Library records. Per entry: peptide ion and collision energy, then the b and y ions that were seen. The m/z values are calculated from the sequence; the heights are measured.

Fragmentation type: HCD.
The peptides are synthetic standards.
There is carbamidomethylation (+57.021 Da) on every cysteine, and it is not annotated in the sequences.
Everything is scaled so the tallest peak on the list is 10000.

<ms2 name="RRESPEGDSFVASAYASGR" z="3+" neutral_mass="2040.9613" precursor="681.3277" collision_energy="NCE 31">
<mz>157.11 175.12 221.63 265.15 313.21 319.17 378.19 390.21 406.70 464.22 507.73 553.27 581.27 624.31 630.80 666.32 709.84 711.34 745.36 782.38 812.40 826.89 862.41 881.45 905.92 927.43 934.43 943.44 1028.52 1115.55 1161.53 1287.60</mz>
<rel>235 706 776 379 399 154 1312 664 258 10000 1302 1447 2690 1213 1892 1378 644 2869 890 4133 144 641 465 1735 263 213 377 479 552 2761 280 558</rel>
<ann>"b2^2+" "y1" "b3^2+" "b4^2+" "b2" "y3" "b6^2+" "y4" "b7^2+" "b8^2+" "b9^2+" "y5" "b10^2+" "y6" "b11^2+" "b12^2+" "b13^2+" "y7" "b14^2+" "y8" "b7" "b15^2+" "b16^2+" "y9" "b17^2+" "b8" "b18^2+" "y18^2+" "y10" "y11" "b10" "y13"</ann>
</ms2>

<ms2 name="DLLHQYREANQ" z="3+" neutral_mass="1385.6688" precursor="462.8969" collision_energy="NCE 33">
<mz>147.08 229.12 240.13 261.12 342.20 463.75 479.26 523.24 528.27 563.79 579.79 607.32 617.30 620.81 770.38 780.36 908.42 1055.53 1126.56</mz>
<rel>9722 10000 389 412 777 1819 2435 1000 4443 6558 475 2104 206 6841 253 1128 667 104 213</rel>
<ann>"y1" "b2" "b4^2+" "y2" "b3" "b7^2+" "b4" "y8^2+" "b8^2+" "b9^2+" "y9^2+" "b5" "y5" "b10^2+" "b6" "y6" "y7" "b8" "b9"</ann>
</ms2>

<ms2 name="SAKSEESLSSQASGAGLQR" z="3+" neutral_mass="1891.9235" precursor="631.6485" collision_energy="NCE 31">
<mz>159.08 175.12 287.17 303.18 344.69 360.16 374.20 416.26 416.71 444.24 460.22 473.28 503.25 531.27 544.32 567.77 601.34 631.33 688.37 719.32 759.41 832.40 887.47 919.44 974.50 1006.47 1061.53 1134.53 1205.56</mz>
<rel>458 1132 257 641 237 233 231 406 273 121 832 2847 676 99 1323 246 4727 10000 7959 1569 5132 1649 888 1010 432 286 482 177 100</rel>
<ann>"b2" "y1" "b3" "y2" "y7^2+" "b7^2+" "b4" "y3" "b8^2+" "y9^2+" "b9^2+" "y4" "b5" "y11^2+" "y5" "b11^2+" "y6" "y13^2+" "y7" "b7" "y8" "b8" "y9" "b9" "y10" "b10" "y11" "b11" "b12"</ann>
</ms2>

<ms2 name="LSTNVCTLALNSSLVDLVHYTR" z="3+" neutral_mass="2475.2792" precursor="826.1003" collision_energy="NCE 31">
<mz>175.12 201.12 276.17 288.65 338.18 394.72 416.21 439.23 501.77 515.28 558.31 576.29 601.83 645.35 675.36 702.37 758.91 788.44 794.43 850.97 901.49 903.47 960.48 981.51 1002.54 1031.04 1115.62 1138.59 1202.65 1289.68 1403.73 1516.81 1587.85</mz>
<rel>1484 3657 2612 880 467 384 2191 4358 767 3594 731 9634 430 1012 4263 1847 3308 4724 3650 1952 2434 10000 731 4587 7593 1110 3887 486 3608 3972 5796 2419 1946</rel>
<ann>"y1" "b2" "y2" "y4^2+" "y5^2+" "y6^2+" "b4" "y3" "y8^2+" "b5" "y9^2+" "y4" "y10^2+" "y11^2+" "y5" "y12^2+" "y13^2+" "y6" "y14^2+" "y15^2+" "y16^2+" "y7" "b9" "y17^2+" "y8" "y18^2+" "y9" "y20^2+" "y10" "y11" "y12" "y13" "y14"</ann>
</ms2>